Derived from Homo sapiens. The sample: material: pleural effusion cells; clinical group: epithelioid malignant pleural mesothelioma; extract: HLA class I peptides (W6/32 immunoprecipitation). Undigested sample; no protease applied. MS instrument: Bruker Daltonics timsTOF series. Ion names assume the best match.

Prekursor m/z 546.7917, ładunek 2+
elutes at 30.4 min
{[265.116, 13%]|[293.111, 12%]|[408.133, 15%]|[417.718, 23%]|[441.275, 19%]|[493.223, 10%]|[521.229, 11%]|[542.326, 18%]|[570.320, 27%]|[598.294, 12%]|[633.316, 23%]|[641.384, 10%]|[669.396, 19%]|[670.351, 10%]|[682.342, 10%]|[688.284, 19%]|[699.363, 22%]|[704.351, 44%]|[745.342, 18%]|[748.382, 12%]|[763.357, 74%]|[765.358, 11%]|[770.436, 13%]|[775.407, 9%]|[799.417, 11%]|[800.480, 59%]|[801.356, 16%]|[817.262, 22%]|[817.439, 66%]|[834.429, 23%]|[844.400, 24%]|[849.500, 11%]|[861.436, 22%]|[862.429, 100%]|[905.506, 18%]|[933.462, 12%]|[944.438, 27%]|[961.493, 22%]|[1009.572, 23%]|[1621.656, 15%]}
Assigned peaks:
ion	m/z
a2+	265.116
b2+	293.111
b3+	408.133
internal-KNVV	441.275
a4+	493.223
b4+	521.229
b6-H2O+	745.342
b6+	763.357
y7+	800.480
a7+	834.429
b7-H2O+	844.400
b7+	862.429
b8+	961.493
Best candidate: YEDIKNVVL
Estimated probability: 0.99
Chemical formula: C50H81N11O16
Mass error: -15.9 ppm
Matched intensity: 43%
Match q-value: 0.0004
Source protein: Carnosine N-methyltransferase (CARNMT1, Q8N4J0)
Protein positions: 361-369
Protein's organism: Homo sapiens